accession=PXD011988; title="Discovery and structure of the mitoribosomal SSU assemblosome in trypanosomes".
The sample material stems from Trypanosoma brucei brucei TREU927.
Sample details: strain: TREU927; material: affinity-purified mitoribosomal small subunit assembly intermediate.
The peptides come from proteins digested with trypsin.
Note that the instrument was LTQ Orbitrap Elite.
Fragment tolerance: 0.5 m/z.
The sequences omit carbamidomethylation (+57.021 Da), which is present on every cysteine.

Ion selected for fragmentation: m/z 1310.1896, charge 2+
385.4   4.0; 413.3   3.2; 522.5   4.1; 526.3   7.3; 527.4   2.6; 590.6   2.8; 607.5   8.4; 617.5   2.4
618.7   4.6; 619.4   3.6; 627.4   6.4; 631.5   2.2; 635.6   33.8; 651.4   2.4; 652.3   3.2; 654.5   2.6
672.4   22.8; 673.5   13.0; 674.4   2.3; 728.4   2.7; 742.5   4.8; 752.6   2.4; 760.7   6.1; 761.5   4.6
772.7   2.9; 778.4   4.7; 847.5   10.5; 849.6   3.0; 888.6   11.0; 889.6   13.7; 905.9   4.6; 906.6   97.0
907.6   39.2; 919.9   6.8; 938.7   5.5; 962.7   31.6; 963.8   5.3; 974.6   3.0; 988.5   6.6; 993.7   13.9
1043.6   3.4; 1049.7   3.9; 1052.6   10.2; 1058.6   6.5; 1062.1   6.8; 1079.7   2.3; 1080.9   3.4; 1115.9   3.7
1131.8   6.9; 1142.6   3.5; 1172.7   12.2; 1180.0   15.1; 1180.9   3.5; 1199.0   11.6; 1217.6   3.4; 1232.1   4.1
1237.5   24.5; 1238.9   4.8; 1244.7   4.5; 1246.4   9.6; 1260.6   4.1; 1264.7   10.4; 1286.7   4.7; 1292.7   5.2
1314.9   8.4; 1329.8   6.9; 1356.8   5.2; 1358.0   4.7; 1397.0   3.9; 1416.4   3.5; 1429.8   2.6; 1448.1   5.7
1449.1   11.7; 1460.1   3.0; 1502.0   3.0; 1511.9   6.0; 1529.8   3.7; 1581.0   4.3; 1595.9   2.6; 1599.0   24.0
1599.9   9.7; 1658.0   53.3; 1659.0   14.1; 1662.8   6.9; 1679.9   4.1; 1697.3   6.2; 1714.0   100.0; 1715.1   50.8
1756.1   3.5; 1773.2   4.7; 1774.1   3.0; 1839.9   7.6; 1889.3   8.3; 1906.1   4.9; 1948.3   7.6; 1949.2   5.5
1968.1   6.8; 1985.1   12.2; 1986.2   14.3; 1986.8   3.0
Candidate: LSALLHPDDPILALEDPHPALEDK
Probability: 99%
Mods: none | Share of listed intensity explained: 67% | Bond coverage: 11 of 23 | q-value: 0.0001 | Observed mass: 2618.365 Da
Fragment assignments:
- 1714.0: b16
- 906.6: y8
- 1658.0: y15
- 1715.1: b16 iso1
- 907.6: y8 iso1
- 635.6: b6
- 962.7: b9
- 1237.5: b23 2+
- 1599.0: b15
- 672.4: y6
- 1180.0: b22 2+
- 1986.2: y18 iso1
- 1659.0: y15 iso1
- 889.6: y8-NH3
- 673.5: y6 iso1
- 1172.7: b11
- 1985.1: y18
- 888.6: y8-H2O
- 847.5: b8
- 1052.6: y19-H2O 2+
- 1599.9: b15 iso1
- 607.5: a6
- 1948.3: b18
- 1968.1: y18-NH3
- 1949.2: b18 iso1
- 963.8: b9 iso1
- 1356.8: b13
- 1358.0: b13 iso1
- 1581.0: b15-H2O
- 385.4: b4
- 1756.1: y16-NH3
- 1429.8: y13-H2O
- 654.5: y6-H2O
- 617.5: b6-H2O